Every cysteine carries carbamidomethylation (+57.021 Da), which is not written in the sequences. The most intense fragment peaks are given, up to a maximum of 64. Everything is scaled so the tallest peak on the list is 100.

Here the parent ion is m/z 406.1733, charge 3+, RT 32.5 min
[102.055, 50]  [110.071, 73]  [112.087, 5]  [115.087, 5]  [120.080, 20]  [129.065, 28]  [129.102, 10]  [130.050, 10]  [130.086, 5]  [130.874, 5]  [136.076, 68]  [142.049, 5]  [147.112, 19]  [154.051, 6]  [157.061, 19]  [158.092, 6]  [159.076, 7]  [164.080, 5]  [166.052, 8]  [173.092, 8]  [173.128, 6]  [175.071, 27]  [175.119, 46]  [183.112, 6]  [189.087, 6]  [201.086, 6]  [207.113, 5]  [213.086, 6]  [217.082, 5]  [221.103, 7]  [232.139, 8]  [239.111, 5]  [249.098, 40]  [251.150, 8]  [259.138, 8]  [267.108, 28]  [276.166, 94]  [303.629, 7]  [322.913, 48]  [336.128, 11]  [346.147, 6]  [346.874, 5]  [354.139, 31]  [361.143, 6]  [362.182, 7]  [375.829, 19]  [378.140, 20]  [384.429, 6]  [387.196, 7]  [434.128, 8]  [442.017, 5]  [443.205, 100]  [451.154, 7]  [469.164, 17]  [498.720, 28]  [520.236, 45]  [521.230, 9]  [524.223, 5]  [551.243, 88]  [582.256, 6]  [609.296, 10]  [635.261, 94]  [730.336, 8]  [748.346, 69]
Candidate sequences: {"DSEHIDDETR": "99%"}
Mods: none
Elemental formula: C47H73N15O23
Precursor mass error: -1.9 ppm
Share of listed intensity explained: 67%
Protein: Epiplakin (EPPK1, P58107)
Neutral mass: 1215.498 Da
Order not shown by the fragments: S2-E3, D7-E8
Peaks accounted for:
[102.055, 50] [immonium E]  [110.071, 73] [immonium H]  [112.087, 5] [immonium R-NH3]  [115.087, 5] [unknown]  [120.080, 20] [unknown]  [129.065, 28] [unknown]  [129.102, 10] [unknown]  [130.050, 10] [unknown]  [130.086, 5] [unknown]  [130.874, 5] [unknown]  [136.076, 68] [unknown]  [142.049, 5] [unknown]  [147.112, 19] [unknown]  [154.051, 6] [unknown]  [157.061, 19] [unknown]  [158.092, 6] [y_1-NH3]  [159.076, 7] [unknown]  [164.080, 5] [unknown]  [166.052, 8] [unknown]  [173.092, 8] [unknown]  [173.128, 6] [unknown]  [175.071, 27] [a_2]  [175.119, 46] [y_1]  [183.112, 6] [unknown]  [189.087, 6] [internal SE-CO]  [201.086, 6] [unknown]  [207.113, 5] [unknown]  [213.086, 6] [unknown]  [217.082, 5] [internal SE]  [221.103, 7] [unknown]  [232.139, 8] [unknown]  [239.111, 5] [unknown]  [249.098, 40] [internal EH-H2O]  [251.150, 8] [internal HI]  [259.138, 8] [y_2-NH3]  [267.108, 28] [internal EH]  [276.166, 94] [y_2]  [303.629, 7] [unknown]  [322.913, 48] [unknown]  [336.128, 11] [internal SEH-H2O]  [346.147, 6] [unknown]  [346.874, 5] [unknown]  [354.139, 31] [internal SEH]  [361.143, 6] [unknown]  [362.182, 7] [unknown]  [375.829, 19] [unknown]  [378.140, 20] [unknown]  [384.429, 6] [unknown]  [387.196, 7] [y_3-H2O]  [434.128, 8] [unknown]  [442.017, 5] [unknown]  [443.205, 100] [y_7++]  [451.154, 7] [b_4-H2O]  [469.164, 17] [b_4]  [498.720, 28] [y_8-H2O++]  [520.236, 45] [y_4]  [521.230, 9] [unknown]  [524.223, 5] [unknown]  [551.243, 88] [y_9++]  [582.256, 6] [b_5]  [609.296, 10] [unknown]  [635.261, 94] [y_5]  [730.336, 8] [y_6-H2O]  [748.346, 69] [y_6]

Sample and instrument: This sample is of Homo sapiens origin. Cleaved with trypsin. Note that fragmentation was by HCD.